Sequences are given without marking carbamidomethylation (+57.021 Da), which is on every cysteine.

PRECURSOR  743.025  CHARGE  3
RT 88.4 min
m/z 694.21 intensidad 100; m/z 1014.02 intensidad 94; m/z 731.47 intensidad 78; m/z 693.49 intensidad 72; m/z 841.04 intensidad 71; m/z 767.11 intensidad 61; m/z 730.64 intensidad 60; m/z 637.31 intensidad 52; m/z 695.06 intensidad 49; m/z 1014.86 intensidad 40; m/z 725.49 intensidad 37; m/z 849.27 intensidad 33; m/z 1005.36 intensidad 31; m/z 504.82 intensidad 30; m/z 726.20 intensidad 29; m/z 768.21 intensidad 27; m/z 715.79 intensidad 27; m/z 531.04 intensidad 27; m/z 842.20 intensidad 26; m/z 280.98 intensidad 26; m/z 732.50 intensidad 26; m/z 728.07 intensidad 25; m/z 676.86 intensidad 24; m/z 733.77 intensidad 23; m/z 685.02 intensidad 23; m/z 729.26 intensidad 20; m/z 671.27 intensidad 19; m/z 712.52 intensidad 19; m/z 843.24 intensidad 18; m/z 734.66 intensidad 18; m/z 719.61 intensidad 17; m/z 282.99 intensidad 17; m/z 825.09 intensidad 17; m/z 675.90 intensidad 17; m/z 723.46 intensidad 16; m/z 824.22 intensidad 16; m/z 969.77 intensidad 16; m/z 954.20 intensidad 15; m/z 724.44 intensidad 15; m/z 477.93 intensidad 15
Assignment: SITGDWNEWALLFYNQNR
Posterior probability: 90%
Mods: none | Elemental formula: C102H143N27O30 | Monoisotopic mass: 2226.0494 Da | Bond coverage: 6 of 17 | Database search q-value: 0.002 | Observed mass: 2226.053 Da | Termini: one end was not made by the enzyme | Order taken from the database: S1-I2, T3-L11, N15-Q16, N17-R18
What each peak is:
531.04 y4
694.21 y5
841.04 y6
954.20 y7
1014.02 y16++
637.31 b11++
693.49 b12++
767.11 b13++
849.27 b14++
969.77 b16++
824.22 y6-NH3
695.06 y5 iso1
842.20 y6 iso1

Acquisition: Cleavage enzyme: trypsin. Fragmentation | CID. Fragment masses are of low resolution, good to about 0.5 m/z.